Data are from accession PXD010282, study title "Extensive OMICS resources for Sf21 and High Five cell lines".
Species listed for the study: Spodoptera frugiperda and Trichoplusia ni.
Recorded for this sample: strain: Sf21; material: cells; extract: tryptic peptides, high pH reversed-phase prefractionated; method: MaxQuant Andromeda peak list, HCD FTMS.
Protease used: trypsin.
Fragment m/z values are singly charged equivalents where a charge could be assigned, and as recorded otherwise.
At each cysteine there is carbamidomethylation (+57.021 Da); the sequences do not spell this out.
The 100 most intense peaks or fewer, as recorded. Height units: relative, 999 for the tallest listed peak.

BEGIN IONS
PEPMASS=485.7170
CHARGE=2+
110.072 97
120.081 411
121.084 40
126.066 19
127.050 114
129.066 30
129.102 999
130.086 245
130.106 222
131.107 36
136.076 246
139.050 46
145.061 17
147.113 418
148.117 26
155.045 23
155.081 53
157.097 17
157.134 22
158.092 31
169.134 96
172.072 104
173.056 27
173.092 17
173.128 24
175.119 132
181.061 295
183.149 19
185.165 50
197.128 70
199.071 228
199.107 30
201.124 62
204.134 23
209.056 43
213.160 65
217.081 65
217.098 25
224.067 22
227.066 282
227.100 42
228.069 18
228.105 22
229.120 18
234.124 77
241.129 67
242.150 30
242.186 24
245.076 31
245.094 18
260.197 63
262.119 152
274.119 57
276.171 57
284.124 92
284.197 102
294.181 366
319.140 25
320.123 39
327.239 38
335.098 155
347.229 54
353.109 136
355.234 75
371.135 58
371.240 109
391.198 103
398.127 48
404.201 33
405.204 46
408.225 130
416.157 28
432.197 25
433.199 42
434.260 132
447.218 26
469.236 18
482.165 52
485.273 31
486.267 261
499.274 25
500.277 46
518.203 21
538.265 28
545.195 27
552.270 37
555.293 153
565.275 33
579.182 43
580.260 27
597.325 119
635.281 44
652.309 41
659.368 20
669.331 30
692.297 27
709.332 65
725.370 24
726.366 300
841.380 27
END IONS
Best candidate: EDGNFNFK (0.99)
Chemical formula: C43H59N11O15
Monoisotopic mass: 969.4192 Da
Error: +0.2 ppm
Residues whose order the peaks leave open: none
Peak annotations: Imm-F 120.081; Imm-F isotope 121.084; y1-H2O 129.102; y1-NH3 130.086; y1-H2O isotope 130.106; y1-H2O 2nd isotope 131.107; y1 147.113; y1 isotope 148.117; a2 217.081; b2-H2O 227.066; b2-H2O isotope 228.069; b2 245.076; y2-H2O 276.171; y2 294.181; internal GNF 319.140; y3-NH3 391.198; b4-H2O 398.127; y3 408.225; y4-NH3 538.265; b5-H2O 545.195; y4 555.293; y5-NH3 652.309; y5 669.331; y6-NH3 709.332; y6 726.366; y7 841.380